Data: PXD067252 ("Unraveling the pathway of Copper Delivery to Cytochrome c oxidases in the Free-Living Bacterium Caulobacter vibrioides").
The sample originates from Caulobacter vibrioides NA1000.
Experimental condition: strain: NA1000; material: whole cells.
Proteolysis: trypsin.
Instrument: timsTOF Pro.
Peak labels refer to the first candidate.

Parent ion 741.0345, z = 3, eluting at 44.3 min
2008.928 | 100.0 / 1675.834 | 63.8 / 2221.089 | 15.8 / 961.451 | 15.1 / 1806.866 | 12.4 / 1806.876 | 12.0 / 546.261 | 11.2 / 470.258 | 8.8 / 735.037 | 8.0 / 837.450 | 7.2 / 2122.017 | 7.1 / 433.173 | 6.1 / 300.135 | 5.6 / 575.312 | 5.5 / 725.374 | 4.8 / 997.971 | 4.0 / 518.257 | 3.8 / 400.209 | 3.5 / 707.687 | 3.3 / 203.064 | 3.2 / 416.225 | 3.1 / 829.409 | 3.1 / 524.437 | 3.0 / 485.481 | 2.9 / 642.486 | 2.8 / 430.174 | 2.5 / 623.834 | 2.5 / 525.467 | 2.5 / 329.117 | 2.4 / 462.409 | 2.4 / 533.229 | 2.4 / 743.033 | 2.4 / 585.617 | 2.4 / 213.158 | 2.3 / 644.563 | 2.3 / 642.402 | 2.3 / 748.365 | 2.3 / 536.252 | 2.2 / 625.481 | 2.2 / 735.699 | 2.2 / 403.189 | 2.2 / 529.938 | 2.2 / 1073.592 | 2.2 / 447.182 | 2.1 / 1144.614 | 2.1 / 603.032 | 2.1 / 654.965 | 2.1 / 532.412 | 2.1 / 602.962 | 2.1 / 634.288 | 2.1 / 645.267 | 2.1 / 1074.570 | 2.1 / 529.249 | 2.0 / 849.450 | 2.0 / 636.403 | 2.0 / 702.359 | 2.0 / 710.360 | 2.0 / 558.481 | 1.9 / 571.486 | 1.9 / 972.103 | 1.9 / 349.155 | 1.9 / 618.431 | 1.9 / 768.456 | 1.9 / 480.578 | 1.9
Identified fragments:
575.312	y5
837.450	y7
1073.592	y9
1144.614	y10
1675.834	y15
1806.866	y16
961.451	y17^2+
2008.928	y18
2122.017	y19
213.158	b2
546.261	b5
829.409	y15-H2O^2+
634.288	b12-H2O^2+
735.037	p-H2O^3+
2221.089	p
Peptide: VLSDMPMAMTAHVVYTAIDR
Posterior probability: 90%
Precursor error: +3.4 ppm; Backbone bonds with an ion: 9 of 19; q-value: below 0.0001; Protein match: beta-N-acetylhexosaminidase (CCNA_02085, A0A0H3C9G9); Protein positions: 212-231; Taxon: Caulobacter vibrioides; Observed mass: 2220.082 Da; Residues the ladder does not order: P6-T10, H12-V13, V14-Y15, T16-R20